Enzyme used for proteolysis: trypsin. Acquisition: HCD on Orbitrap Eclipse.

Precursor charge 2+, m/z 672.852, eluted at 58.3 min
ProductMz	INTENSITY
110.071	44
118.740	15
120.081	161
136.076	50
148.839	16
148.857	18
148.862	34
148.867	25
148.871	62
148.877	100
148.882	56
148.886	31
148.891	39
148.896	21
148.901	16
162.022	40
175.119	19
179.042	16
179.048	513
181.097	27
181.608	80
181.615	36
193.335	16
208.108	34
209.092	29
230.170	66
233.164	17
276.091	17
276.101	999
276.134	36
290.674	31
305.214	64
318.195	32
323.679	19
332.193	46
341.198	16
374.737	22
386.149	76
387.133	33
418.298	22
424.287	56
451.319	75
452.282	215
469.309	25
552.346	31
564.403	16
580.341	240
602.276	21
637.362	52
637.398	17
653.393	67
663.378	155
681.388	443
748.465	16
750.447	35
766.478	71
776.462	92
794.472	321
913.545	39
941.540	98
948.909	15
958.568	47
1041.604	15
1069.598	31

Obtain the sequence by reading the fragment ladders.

The precursor sits at m/z 672.852 with charge 2+, so the neutral mass is 1343.689 Da.

b series, read from the N-terminus, starting from a proton (1.007):
b1 452.282: +451.275 = F with the terminal +304.21
b2 580.341: +128.059 = Q
b3 681.388: +101.047 = T
b4 794.472: +113.084 = L/I
b5 941.540: +147.068 = F
b6 1069.598: +128.058 = Q
From the final b ion to the full peptide (MH+, water subtracted): 257.09 = tentatively C(+57.02) + P, or E + Q, order unknown

Putting the steps together: (tmtpro)-FQTLFQ<257.09>. This is not a full sequence. Any L could be I.

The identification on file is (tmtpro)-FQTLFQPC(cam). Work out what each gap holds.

PC(cam) weighs 257.083, for the gap of 257.09.
Its calculated mass is 1343.687 Da, and the precursor gives 1343.689.

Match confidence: almost certain
Peaks accounted for: F immonium (120.08); y1 (179.05); y2 (276.10); internal FQ (276.13); tag ion (305.21); y3-H2O (386.15); y3-NH3 (387.13); a1 (424.29); b1 (452.28); a2 (552.35); b2 (580.34); a3 (653.39); b3-H2O (663.38); b3 (681.39); a4 (766.48); b4-H2O (776.46); b4 (794.47); a5 (913.55); b5 (941.54); a6 (1041.60); b6 (1069.60)